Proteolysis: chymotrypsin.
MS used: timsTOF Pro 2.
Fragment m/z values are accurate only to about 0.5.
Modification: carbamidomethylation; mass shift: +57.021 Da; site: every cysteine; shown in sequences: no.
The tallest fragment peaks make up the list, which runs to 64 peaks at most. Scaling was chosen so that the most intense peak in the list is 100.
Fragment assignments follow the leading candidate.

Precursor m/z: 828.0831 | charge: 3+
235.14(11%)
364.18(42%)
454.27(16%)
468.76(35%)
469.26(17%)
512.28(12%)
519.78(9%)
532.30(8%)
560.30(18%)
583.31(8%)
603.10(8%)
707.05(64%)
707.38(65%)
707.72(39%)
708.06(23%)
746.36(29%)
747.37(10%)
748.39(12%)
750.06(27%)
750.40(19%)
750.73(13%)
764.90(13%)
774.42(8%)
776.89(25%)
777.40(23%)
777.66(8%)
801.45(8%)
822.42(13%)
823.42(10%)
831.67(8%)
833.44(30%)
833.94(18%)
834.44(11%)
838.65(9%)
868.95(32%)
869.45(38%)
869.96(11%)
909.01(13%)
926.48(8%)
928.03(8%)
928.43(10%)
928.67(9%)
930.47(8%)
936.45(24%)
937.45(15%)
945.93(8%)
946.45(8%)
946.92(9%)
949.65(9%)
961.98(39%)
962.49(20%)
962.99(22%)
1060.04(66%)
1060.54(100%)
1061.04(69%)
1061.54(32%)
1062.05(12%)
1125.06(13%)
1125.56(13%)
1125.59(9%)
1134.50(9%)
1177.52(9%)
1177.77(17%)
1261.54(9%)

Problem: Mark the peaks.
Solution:
y4 512.28
y5 583.31
y8 936.45
y8++ 468.76
y14++ 748.39
y15++ 776.89
y16++ 833.44
y17++ 868.95
y18++ 961.98
y20++ 1060.54
y20+++ 707.38
y21++ 1125.06
y21+++ 750.40
b2 235.14
b3 364.18
b5 560.30
b6 746.36
b8 930.47
b15-H2O++ 764.90
a5 532.30
b6 isotope 747.37
y8 isotope 937.45

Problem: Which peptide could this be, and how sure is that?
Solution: AYEPVWAIGTGKTATPQQAQEVH
Reliability: secure

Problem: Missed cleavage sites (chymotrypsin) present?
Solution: Missed sites: 2, after Y2 and W6.

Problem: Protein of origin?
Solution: Triosephosphate isomerase (TPI1, P60174), residues 164 to 186.

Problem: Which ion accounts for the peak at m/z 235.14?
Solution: The peak at m/z 235.14 comes from b2, that is, the first 2 residues (AY), charge 1+.